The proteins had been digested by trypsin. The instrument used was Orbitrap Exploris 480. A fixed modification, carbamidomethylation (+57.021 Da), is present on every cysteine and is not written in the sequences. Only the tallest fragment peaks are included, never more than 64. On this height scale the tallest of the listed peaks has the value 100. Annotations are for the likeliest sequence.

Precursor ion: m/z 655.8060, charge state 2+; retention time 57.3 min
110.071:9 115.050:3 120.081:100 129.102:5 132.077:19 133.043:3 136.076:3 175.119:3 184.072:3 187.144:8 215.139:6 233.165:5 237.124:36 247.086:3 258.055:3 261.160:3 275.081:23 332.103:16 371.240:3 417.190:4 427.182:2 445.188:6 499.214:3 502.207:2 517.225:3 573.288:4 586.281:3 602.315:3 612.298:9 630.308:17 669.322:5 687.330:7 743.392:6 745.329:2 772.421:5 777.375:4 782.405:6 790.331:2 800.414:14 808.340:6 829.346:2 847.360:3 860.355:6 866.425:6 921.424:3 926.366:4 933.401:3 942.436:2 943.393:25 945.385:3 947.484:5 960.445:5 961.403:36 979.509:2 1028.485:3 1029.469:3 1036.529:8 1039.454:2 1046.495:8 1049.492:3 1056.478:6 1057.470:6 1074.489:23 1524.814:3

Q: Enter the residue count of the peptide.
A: Its length is 12 residues.

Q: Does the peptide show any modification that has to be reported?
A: No modification to report.

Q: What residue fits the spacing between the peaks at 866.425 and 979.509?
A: The gap amounts to 113.084; the matching residue is leucine or isoleucine (L/I) at residue mass 113.084.

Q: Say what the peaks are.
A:
237.124: y2
866.425: y8
979.509: y9
1036.529: y10
275.081: b2
332.103: b3
445.188: b4
502.207: b5
630.308: b6
745.329: b7
860.355: b8
961.403: b9
1074.489: b10
258.055: b2-NH3
612.298: b6-H2O
943.393: b9-H2O
1056.478: b10-H2O
1057.470: b10-NH3
247.086: a2
417.190: a4
1046.495: a10
187.144: internal TL-CO
215.139: internal TL
233.165: internal LF-CO
261.160: internal LF
120.081: imm(F)
133.043: imm(C(cam))

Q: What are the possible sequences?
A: NCGLGKDDTLFA, 0.99

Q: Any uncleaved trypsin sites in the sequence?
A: n = 1; after K6.

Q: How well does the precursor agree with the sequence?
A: A theoretical m/z of 655.8059 puts the error at +0.1 ppm.